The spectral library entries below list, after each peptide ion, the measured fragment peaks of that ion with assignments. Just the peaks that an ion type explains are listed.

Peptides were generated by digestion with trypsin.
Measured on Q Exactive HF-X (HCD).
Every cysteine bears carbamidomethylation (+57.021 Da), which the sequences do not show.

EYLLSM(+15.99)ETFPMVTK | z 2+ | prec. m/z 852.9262
- 129.104  113 [y1-H2O]
- 136.077  98 [imm(Y)]
- 147.115  124 [y1]
- 199.183  131 [int LL-CO]
- 227.178  84 [int LL]
- 248.164  351 [y2]
- 265.122  463 [a2]
- 275.106  137 [b2-H2O]
- 293.117  1000 [b2]
- 328.172  81 [int PMV]
- 347.232  124 [y3]
- 388.191  303 [b3-H2O]
- 406.202  481 [b3]
- 429.220  77 [int PMVT]
- 575.330  770 [y5]
- 722.399  189 [y6]
- 823.451  206 [y7]
- 952.492  212 [y8]
- 1035.533  87 [y9-CH4SO]
- 1099.530  144 [y9]
- 1122.564  257 [y10-CH4SO]
- 1186.563  462 [y10]
- 1235.649  102 [y11-CH4SO]
- 1299.652  180 [y11]
ID confidence: confident, 99%

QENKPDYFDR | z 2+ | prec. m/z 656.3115
- 136.078  68 [imm(Y)]
- 175.121  287 [y1]
- 230.117  59 [a2]
- 240.102  124 [b2-H2O]
- 241.085  57 [b2-NH3]
- 243.148  151 [int NK]
- 258.112  86 [b2]
- 354.143  65 [b3-H2O]
- 482.243  98 [b4-H2O]
- 527.761  67 [y8++]
- 600.285  268 [y4]
- 647.306  745 [p-H2O++]
- 647.801  953 [p-NH3++]
- 715.315  61 [y5]
- 812.368  1000 [y6]
- 1054.502  331 [y8]
ID confidence: confident, 99%